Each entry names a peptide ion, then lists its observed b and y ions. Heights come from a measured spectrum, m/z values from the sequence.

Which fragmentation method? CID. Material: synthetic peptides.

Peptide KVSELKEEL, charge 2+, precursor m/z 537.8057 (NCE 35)
• 946.509 → 51 <y_8>;
• 943.509 → 4 <b_8>;
• 847.441 → 100 <y_7>;
• 814.467 → 17 <b_7>;
• 760.409 → 7 <y_6>;
• 685.424 → 21 <b_6>;
• 631.366 → 24 <y_5>;
• 557.329 → 23 <b_5>;
• 518.282 → 16 <y_4>;
• 472.258 → 44 <b_8(2+)>;
• 444.245 → 10 <b_4>;
• 424.224 → 2 <y_7(2+)>;
• 407.737 → 6 <b_7(2+)>;
• 390.187 → 15 <y_3>;
• 343.216 → 1 <b_6(2+)>;
• 316.187 → 1 <y_5(2+)>;
• 315.203 → 3 <b_3>;
• 279.168 → 1 <b_5(2+)>;
• 261.145 → 6 <y_2>;
• 228.171 → 9 <b_2>

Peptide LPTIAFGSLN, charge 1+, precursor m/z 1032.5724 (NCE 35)
• 919.488 → 16 <y_9>;
• 900.519 → 100 <b_9>;
• 822.436 → 4 <y_8>;
• 787.435 → 40 <b_8>;
• 721.388 → 3 <y_7>;
• 700.403 → 23 <b_7>;
• 643.381 → 25 <b_6>;
• 608.304 → 13 <y_6>;
• 537.267 → 14 <y_5>;
• 496.313 → 31 <b_5>;
• 425.276 → 5 <b_4>;
• 390.198 → 2 <y_4>;
• 312.192 → 2 <b_3>

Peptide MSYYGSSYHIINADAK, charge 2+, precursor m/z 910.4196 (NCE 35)
• 1688.792 → 2 <y_15>;
• 1673.726 → 17 <b_15>;
• 1602.689 → 89 <b_14>;
• 1601.759 → 4 <y_14>;
• 1487.662 → 16 <b_13>;
• 1438.696 → 26 <y_13>;
• 1416.625 → 15 <b_12>;
• 1302.582 → 69 <b_11>;
• 1275.633 → 100 <y_12>;
• 1218.611 → 41 <y_11>;
• 1189.498 → 65 <b_10>;
• 1131.579 → 39 <y_10>;
• 1076.414 → 49 <b_9>;
• 1044.547 → 48 <y_9>;
• 939.355 → 7 <b_8>;
• 881.484 → 92 <y_8>;
• 844.899 → 33 <y_15(2+)>;
• 837.367 → 4 <b_15(2+)>;
• 801.848 → 27 <b_14(2+)>;
• 801.383 → 57 <y_14(2+)>;
• 776.292 → 4 <b_7>;
• 744.425 → 50 <y_7>;
• 744.335 → 50 <b_13(2+)>;
• 719.852 → 65 <y_13(2+)>;
• 708.816 → 3 <b_12(2+)>;
• 689.260 → 3 <b_6>;
• 638.320 → 18 <y_12(2+)>;
• 631.341 → 62 <y_6>;
• 602.228 → 4 <b_5>;
• 595.253 → 3 <b_10(2+)>;
• 566.293 → 2 <y_10(2+)>;
• 545.206 → 5 <b_4>;
• 522.777 → 2 <y_9(2+)>;
• 518.257 → 40 <y_5>;
• 441.246 → 2 <y_8(2+)>;
• 404.214 → 12 <y_4>;
• 382.143 → 13 <b_3>;
• 333.177 → 10 <y_3>

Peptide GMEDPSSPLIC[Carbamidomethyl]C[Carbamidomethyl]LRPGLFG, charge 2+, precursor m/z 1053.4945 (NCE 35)
• 1883.881 → 1 <b_17>;
• 1788.877 → 1 <y_16>;
• 1770.797 → 1 <b_16>;
• 1673.850 → 7 <y_15>;
• 1616.723 → 32 <b_14>;
• 1576.797 → 4 <y_14>;
• 1489.765 → 13 <y_13>;
• 1460.622 → 9 <b_13>;
• 1402.733 → 73 <y_12>;
• 1347.538 → 2 <b_12>;
• 1305.681 → 3 <y_11>;
• 1192.597 → 22 <y_10>;
• 1187.507 → 7 <b_11>;
• 1079.512 → 73 <y_9>;
• 1027.476 → 32 <b_10>;
• 1024.984 → 8 <y_18(2+)>;
• 1015.978 → 23 <b_18(2+)>;
• 959.464 → 6 <y_17(2+)>;
• 942.444 → 16 <b_17(2+)>;
• 919.482 → 20 <y_8>;
• 914.392 → 10 <b_9>;
• 894.942 → 14 <y_16(2+)>;
• 885.902 → 2 <b_16(2+)>;
• 857.391 → 4 <b_15(2+)>;
• 837.429 → 100 <y_15(2+)>;
• 808.865 → 2 <b_14(2+)>;
• 801.308 → 2 <b_8>;
• 788.902 → 1 <y_14(2+)>;
• 759.451 → 7 <y_7>;
• 745.386 → 5 <y_13(2+)>;
• 704.256 → 26 <b_7>;
• 701.870 → 9 <y_12(2+)>;
• 653.344 → 1 <y_11(2+)>;
• 646.367 → 20 <y_6>;
• 617.224 → 4 <b_6>;
• 540.260 → 1 <y_9(2+)>;
• 530.192 → 1 <b_5>;
• 490.266 → 23 <y_5>;
• 433.139 → 1 <b_4>;
• 393.213 → 1 <y_4>;
• 336.192 → 1 <y_3>;
• 318.112 → 1 <b_3>

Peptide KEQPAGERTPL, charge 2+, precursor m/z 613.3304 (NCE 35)
• 1097.559 → 21 <y_10>;
• 997.506 → 5 <b_9>;
• 968.516 → 20 <y_9>;
• 896.458 → 3 <b_8>;
• 840.457 → 100 <y_8>;
• 743.405 → 7 <y_7>;
• 740.357 → 5 <b_7>;
• 672.367 → 11 <y_6>;
• 554.293 → 5 <b_5>;
• 549.283 → 4 <y_10(2+)>;
• 547.783 → 5 <b_10(2+)>;
• 499.257 → 4 <b_9(2+)>;
• 486.303 → 11 <y_4>;
• 484.762 → 4 <y_9(2+)>;
• 483.256 → 1 <b_4>;
• 448.733 → 1 <b_8(2+)>;
• 420.732 → 8 <y_8(2+)>;
• 386.203 → 9 <b_3>;
• 372.206 → 1 <y_7(2+)>;
• 330.202 → 3 <y_3>;
• 308.177 → 1 <y_5(2+)>;
• 306.161 → 1 <b_6(2+)>;
• 277.650 → 1 <b_5(2+)>;
• 258.145 → 6 <b_2>;
• 229.155 → 7 <y_2>